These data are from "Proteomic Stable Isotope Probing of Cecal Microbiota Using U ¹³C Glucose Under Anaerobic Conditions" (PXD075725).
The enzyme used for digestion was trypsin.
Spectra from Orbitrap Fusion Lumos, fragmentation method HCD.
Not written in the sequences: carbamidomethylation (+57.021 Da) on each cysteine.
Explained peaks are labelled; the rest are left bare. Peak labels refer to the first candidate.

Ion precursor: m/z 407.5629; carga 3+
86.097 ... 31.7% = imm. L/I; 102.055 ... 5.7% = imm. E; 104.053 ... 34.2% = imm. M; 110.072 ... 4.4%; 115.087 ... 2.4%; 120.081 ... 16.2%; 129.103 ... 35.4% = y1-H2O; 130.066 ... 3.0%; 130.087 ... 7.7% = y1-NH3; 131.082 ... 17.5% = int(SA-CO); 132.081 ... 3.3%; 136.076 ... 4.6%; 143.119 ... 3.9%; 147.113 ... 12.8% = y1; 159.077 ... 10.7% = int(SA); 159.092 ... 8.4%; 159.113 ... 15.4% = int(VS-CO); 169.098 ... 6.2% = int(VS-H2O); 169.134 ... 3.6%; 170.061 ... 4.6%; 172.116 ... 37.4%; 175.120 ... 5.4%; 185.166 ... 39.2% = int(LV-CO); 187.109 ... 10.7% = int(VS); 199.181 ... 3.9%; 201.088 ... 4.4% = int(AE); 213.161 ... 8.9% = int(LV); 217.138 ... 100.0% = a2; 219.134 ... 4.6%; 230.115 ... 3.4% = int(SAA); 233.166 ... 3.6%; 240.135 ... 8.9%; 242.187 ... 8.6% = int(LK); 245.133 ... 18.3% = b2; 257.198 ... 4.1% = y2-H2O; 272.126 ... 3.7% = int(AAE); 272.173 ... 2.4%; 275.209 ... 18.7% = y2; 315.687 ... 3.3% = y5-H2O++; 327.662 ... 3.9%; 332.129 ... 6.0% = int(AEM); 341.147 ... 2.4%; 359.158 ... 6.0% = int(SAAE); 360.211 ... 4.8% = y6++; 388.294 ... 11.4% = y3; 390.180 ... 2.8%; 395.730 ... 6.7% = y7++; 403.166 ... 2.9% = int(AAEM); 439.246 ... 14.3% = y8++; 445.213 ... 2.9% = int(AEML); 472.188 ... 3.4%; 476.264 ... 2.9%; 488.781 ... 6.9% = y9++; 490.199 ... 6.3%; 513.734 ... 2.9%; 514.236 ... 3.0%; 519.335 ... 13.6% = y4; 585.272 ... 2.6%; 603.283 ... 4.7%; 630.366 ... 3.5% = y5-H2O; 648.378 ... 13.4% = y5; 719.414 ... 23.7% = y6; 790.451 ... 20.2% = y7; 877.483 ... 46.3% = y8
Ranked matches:
  MLVSAAEMLKK	99%
Theoretical neutral mass: 1219.6669 Da; Mass error: +0.0 ppm; Matched intensity: 79%; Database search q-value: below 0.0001; Neutral mass: 1219.667 Da